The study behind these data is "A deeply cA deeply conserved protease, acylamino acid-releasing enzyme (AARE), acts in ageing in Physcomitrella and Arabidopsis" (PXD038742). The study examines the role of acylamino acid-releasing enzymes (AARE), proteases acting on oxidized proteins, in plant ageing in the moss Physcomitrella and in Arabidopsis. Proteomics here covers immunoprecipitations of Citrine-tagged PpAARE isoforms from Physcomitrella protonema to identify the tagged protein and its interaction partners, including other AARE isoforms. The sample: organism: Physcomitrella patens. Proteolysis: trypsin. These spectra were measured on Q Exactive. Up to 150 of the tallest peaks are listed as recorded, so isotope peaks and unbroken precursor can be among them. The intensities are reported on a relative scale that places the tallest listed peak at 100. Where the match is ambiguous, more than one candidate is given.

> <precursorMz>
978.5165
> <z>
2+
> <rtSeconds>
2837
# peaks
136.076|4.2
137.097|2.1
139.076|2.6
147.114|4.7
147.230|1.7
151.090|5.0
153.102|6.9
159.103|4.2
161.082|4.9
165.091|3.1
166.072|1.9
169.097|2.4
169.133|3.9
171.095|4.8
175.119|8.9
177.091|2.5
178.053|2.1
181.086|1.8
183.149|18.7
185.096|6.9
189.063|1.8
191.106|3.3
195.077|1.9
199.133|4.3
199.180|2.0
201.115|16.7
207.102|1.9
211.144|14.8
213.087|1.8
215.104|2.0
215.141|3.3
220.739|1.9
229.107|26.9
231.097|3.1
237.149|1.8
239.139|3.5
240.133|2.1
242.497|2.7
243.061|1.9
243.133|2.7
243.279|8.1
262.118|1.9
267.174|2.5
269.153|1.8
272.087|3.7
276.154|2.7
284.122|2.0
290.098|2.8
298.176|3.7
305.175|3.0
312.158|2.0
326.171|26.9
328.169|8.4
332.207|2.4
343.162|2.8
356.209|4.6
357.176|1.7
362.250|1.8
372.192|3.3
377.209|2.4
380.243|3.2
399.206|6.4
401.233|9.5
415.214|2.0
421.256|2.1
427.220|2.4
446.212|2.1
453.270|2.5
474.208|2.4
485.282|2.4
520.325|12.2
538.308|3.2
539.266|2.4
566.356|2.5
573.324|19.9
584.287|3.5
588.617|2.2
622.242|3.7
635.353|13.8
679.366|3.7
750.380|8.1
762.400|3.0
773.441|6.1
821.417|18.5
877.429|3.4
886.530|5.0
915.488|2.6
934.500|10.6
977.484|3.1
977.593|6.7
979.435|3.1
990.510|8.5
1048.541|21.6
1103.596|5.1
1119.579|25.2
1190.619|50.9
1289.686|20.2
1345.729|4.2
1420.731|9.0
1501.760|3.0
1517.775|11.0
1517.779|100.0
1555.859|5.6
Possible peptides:
  DLPLPMVAANLADDVVFR, 99%
Modifications: none | Error: -0.1 ppm | Order not fixed by the main ion series: D1-P3, V16-F17
Interpreted peaks: 175.12 = y1; 183.15 = int(LP-CO); 211.14 = int(LP); 215.10 = int(DV); 298.18 = a3; 326.17 = b3; 328.17 = int(PMV); 399.21 = int(PMVA); 421.26 = y3; 520.33 = y4; 538.31 = int(PLPMV); 584.29 = int(PMVAAN); 635.35 = y5; 750.38 = y6; 821.42 = y7; 934.50 = y8; 1048.54 = y9; 1119.58 = y10; 1190.62 = y11; 1289.69 = y12; 1420.73 = y13; 1517.78 = b15-H2O; 1517.78 = y14